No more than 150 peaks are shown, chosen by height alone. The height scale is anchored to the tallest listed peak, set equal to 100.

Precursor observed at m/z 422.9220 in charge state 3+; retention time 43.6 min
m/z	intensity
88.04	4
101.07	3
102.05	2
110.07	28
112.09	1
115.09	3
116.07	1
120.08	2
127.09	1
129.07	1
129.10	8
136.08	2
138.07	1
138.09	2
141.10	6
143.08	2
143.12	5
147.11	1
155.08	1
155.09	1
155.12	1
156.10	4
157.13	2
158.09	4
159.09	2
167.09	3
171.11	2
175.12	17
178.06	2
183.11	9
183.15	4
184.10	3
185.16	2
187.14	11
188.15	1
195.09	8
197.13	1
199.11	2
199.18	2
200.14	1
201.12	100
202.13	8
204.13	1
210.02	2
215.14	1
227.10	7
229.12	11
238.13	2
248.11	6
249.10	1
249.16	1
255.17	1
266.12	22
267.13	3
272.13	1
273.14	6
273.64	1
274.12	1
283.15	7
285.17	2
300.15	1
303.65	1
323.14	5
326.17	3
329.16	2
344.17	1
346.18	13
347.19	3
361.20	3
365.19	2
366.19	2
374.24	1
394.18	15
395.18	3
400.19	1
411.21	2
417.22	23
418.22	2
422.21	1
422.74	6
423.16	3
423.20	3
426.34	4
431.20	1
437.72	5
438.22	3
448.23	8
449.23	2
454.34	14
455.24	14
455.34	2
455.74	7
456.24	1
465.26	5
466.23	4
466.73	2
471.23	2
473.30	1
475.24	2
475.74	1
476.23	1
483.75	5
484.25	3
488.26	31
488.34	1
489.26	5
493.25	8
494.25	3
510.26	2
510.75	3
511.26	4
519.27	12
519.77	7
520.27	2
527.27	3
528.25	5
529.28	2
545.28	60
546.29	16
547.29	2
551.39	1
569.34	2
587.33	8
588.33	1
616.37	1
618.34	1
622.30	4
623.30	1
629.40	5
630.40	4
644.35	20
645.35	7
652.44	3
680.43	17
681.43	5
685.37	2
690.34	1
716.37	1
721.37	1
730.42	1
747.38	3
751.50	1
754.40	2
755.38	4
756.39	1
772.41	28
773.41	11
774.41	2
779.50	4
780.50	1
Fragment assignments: {"175.12": "y1+", "346.18": "y3+", "417.22": "y4+", "488.26": "y5+", "587.33": "y6+", "716.37": "y7+", "454.34": "b4+", "551.39": "b5+", "680.43": "b6+", "779.50": "b7+", "158.09": "y1-NH3+", "272.13": "y2-NH3+", "329.16": "y3-NH3+", "400.19": "y4-NH3+", "471.23": "y5-NH3+", "448.23": "y9-NH3++", "426.34": "a4+", "652.44": "a6+", "300.15": "internal EVA", "326.17": "internal VPE", "102.05": "E immonium", "112.09": "R-NH3 immonium", "347.19": "y3+ isotope", "418.22": "y4+ isotope", "455.34": "b4+ isotope", "489.26": "y5+ isotope", "588.33": "y6+ isotope", "681.43": "b6+ isotope", "780.50": "b7+ isotope"}
Candidates, best first:
#1 KILVPEVAAGNR [very high]
Modifications: none; Mass error: -1.1 ppm; Share of listed intensity explained: 22%; Backbone bonds with an ion: 7 of 11; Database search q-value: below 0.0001; Organism: Amycolatopsis mediterranei; Observed mass: 1265.744 Da

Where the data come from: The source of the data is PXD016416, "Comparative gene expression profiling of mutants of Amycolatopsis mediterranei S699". Source species: Amycolatopsis mediterranei S699. Recorded for this sample: material: cells. Protease used: trypsin. The peptides were measured on Q Exactive.